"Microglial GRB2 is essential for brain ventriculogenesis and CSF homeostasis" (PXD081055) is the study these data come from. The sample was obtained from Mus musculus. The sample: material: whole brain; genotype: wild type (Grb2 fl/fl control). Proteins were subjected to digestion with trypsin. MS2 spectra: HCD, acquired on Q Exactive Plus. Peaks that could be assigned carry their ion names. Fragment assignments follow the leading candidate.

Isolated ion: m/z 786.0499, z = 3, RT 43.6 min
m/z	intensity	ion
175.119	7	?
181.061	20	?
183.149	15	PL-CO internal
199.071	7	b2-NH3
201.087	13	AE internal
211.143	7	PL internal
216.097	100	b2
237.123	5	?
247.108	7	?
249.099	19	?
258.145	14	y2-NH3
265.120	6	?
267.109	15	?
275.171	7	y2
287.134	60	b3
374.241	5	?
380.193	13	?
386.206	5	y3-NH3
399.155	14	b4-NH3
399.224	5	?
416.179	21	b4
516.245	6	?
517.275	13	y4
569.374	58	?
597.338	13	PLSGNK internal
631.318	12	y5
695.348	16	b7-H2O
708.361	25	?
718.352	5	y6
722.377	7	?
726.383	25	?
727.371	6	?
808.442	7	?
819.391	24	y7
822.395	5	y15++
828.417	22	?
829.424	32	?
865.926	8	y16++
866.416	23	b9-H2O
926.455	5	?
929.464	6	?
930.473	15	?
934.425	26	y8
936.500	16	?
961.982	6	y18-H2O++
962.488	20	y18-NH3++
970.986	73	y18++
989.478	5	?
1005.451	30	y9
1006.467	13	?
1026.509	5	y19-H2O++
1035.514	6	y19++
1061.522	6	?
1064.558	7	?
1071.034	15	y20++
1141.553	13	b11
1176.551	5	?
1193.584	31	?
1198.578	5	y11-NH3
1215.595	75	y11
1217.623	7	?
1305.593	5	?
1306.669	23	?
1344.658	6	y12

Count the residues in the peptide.
Length: 22 residues.

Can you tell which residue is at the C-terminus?
That is lysine (K).

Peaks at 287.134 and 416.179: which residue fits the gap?
The separation is 129.045, consistent with glutamate (E) at residue mass 129.043.

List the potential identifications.
SQAEPLSGNKEPLADTSNNQQK
Confidence: 0.99

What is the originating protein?
YLP motif-containing protein 1 (Ylpm1, D3YWX2), residues 853 to 874.

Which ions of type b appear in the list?
b2, b3, b4 and b11.

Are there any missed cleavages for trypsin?
1 missed: after K10.

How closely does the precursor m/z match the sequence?
Against the calculated m/z of 786.0507, the error is -1.0 ppm.